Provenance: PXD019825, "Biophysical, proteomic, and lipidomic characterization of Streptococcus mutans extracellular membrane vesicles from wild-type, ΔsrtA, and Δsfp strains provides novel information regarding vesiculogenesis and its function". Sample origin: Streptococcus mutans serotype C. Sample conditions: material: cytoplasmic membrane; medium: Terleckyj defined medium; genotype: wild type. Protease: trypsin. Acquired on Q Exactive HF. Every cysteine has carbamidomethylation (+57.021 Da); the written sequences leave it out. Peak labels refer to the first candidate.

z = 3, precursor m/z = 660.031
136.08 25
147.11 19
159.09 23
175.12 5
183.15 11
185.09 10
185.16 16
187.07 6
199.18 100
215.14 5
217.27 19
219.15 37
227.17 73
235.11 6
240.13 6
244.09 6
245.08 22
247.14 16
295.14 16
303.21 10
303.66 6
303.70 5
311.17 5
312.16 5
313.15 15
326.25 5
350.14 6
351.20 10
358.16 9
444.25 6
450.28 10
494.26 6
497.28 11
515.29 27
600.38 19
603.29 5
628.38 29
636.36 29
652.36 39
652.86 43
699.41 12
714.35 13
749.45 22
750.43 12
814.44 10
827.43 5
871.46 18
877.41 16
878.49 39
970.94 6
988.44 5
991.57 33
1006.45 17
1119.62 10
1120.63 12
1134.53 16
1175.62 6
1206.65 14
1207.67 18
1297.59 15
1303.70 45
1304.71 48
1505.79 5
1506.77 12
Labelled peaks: 147.11 -> y(1) | 159.09 -> immonium W | 185.09 -> PS internal | 199.18 -> a(2) | 219.15 -> VF-CO internal | 227.17 -> b(2) | 235.11 -> FS internal | 247.14 -> VF internal | 295.14 -> PSQ-H2O internal | 303.21 -> y(2) | 313.15 -> PSQ internal | 326.25 -> b(3) | 350.14 -> FSD internal | 450.28 -> y(3) | 636.36 -> y(4) | 652.36 -> y(10)^2 | 652.86 -> y(10)^2 13C | 749.45 -> y(5) | 878.49 -> y(6) | 991.57 -> y(7) | 1119.62 -> y(8) | 1120.63 -> y(8) 13C | 1206.65 -> y(9) | 1303.70 -> y(10) | 1304.71 -> y(10) 13C | 1505.79 -> y(12)
Peptide candidates: {"ILVFSDPSQIEIWFRK": 0.99}
Elemental formula: C95H144N22O24; Monoisotopic mass: 1977.0724 Da; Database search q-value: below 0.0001; Organism: Streptococcus mutans; Measured neutral mass: 1977.071 Da; Order taken from the database: S5-D6
Probable co-eluting peptide: SRGLTLADGIDEIYKEYGYFAEK, 4+, precursor 660.33. Ions: 494.26 -> y(4) | 515.29 -> b(5) | 628.38 -> b(6) | 699.41 -> b(7) | 714.35 -> y(6) | 814.44 -> b(8) | 871.46 -> b(9) | 1006.45 -> y(8)